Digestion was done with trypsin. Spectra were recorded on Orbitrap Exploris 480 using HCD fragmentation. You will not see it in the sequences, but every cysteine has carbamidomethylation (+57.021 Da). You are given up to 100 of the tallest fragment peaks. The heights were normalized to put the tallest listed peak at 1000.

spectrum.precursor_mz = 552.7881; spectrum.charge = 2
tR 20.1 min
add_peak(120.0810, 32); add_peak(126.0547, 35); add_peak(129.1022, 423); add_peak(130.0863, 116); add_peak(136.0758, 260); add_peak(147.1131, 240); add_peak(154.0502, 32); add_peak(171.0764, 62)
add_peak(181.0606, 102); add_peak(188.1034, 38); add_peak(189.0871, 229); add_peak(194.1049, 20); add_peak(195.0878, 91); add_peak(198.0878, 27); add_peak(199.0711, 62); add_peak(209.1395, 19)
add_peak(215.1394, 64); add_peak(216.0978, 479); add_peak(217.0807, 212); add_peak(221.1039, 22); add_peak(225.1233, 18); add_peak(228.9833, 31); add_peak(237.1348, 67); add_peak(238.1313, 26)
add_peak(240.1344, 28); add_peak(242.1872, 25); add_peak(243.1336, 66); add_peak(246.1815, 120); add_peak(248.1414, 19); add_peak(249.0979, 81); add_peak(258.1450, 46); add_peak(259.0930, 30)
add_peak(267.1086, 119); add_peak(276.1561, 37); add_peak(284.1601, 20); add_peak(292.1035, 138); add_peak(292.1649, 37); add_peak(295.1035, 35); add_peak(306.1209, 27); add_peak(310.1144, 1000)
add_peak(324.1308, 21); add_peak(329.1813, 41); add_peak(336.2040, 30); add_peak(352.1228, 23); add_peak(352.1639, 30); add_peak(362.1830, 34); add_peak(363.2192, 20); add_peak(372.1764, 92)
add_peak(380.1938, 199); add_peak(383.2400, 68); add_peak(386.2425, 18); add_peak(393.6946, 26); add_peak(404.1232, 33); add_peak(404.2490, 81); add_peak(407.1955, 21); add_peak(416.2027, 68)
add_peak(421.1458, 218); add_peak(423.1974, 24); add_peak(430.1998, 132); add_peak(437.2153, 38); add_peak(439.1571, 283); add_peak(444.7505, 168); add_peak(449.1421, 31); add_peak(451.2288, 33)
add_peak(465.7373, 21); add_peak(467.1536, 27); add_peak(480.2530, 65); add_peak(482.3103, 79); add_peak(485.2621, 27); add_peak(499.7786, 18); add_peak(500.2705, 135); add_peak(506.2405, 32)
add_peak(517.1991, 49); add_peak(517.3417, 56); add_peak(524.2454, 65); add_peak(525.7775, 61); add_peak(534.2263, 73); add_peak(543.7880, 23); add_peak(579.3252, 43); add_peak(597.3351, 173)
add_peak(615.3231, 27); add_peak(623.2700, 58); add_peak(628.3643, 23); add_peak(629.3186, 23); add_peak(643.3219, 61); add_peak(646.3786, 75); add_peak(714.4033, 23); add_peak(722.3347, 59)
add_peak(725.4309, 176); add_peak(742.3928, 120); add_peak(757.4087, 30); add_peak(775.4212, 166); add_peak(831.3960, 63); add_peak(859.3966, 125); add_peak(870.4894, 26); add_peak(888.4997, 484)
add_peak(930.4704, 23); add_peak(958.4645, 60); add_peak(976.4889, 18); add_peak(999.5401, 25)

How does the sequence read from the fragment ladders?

The precursor appears at m/z 552.7881 with charge 2+; its neutral mass is 1103.562 Da.

For the y series, read from the C-terminus and start from water plus a proton (19.018):
y1 147.1131: +128.0953 = K
y2 246.1815: +99.0684 = V
y3 383.2400: +137.0585 = H
y4 482.3103: +99.0703 = V
y5 597.3351: +115.0248 = D
y6 725.4309: +128.0958 = K
y7 888.4997: +163.0688 = Y
Mass difference, last y ion to MH+: 216.07 = a gap that may be D + T, or E + S (this step gives no order)

b series, N-terminal end first, starting from the mass of a proton (1.007):
b2 217.0807: +216.0734 = a gap that may be D + T, or E + S (this step gives no order)
b 623.2700: +406.1893 = a gap that this step does not resolve
b 722.3347: +99.0647 = V
b 859.3966: +137.0619 = H
b 958.4645: +99.0679 = V
Final b -> MH+ less water: 128.09 = K

That gives [216.0734]YKDVHVK; these steps do not settle the rest.

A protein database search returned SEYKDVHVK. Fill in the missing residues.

216.0734 = SE (calculated 216.075)
Peptide mass: 1103.561 Da (calculated).

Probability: 99%
What each peak is: y(7) = 888.4997, y(1)-H2O = 129.1022, immonium Y = 136.0758, y(1) = 147.1131, a(2) = 189.0871, b(2) = 217.0807, y(6) = 725.4309, y(5) = 597.3351, y(7)^2 = 444.7505, y(8)-H2O^2 = 500.2705, b(7)^2 = 430.1998, b(7) = 859.3966, y(2) = 246.1815, y(1)-NH3 = 130.0863, y(4) = 482.3103, y(3) = 383.2400, a(7) = 831.3960, b(2)-H2O = 199.0711, b(8) = 958.4645, b(6) = 722.3347, b(5) = 623.2700, y(5)-H2O = 579.3252, int. DVHV = 451.2288, int. VHV = 336.2040, int. DVH = 352.1639, y(7)-H2O = 870.4894, a(8) = 930.4704, precursor-H2O^2 = 543.7880, int. YKD = 407.1955, y(6)^2 = 363.2192